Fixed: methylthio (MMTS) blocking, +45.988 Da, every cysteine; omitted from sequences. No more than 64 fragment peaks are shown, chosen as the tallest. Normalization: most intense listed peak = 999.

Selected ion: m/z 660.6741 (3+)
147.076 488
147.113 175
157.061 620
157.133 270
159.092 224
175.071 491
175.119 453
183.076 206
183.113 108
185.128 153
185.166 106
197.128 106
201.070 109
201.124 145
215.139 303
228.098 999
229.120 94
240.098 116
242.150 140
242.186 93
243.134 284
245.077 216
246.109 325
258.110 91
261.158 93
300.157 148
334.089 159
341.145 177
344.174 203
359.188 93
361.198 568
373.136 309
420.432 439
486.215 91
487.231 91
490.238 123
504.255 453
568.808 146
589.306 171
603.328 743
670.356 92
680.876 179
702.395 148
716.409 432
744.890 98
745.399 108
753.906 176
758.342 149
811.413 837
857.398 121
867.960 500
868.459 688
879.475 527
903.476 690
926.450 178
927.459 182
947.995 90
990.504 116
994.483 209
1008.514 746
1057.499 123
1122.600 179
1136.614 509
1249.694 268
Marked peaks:
228.098 → b3-H2O
811.413 → y12++
1008.514 → y7
603.328 → y4
903.476 → y14++
868.459 → y13++ 13C
157.061 → b2-H2O
361.198 → y2
879.475 → y6
1136.614 → y8
867.960 → y13++
175.071 → b2
147.076 → a2
175.119 → y1
504.255 → y3
716.409 → y5
246.109 → b3
373.136 → internal-DEQ
215.139 → internal-VE[Methyl]-CO
243.134 → internal-VE[Methyl]
157.133 → internal-AL-CO
1249.694 → y9
159.092 → Imm-W
245.077 → internal-DE
344.174 → y2-NH3
680.876 → y10-NH3++
753.906 → y11++
185.128 → internal-AL
300.157 → internal-ALD
568.808 → y8++
201.124 → internal-LD-CO
242.150 → internal-QL
240.098 → internal-EQ-H2O
990.504 → y7-H2O
744.890 → y11-H2O++
229.120 → internal-LD
359.188 → b4
242.186 → internal-LK
487.231 → y3-NH3
258.110 → internal-EQ
Ranking:
- SSALDEQLKEYIVE[Methyl]WR | good
Calculated mass: 1979.0000 Da
Error: +0.2 ppm
Share of listed intensity explained: 79%
Cleavages seen: 13 of 15
Precursor neutral mass: 1979.000 Da
Stretches of unproven order: E6-Q7

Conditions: Taxonomy: Diaphorina citri. Enzyme used for proteolysis: trypsin. Instrument: Q Exactive.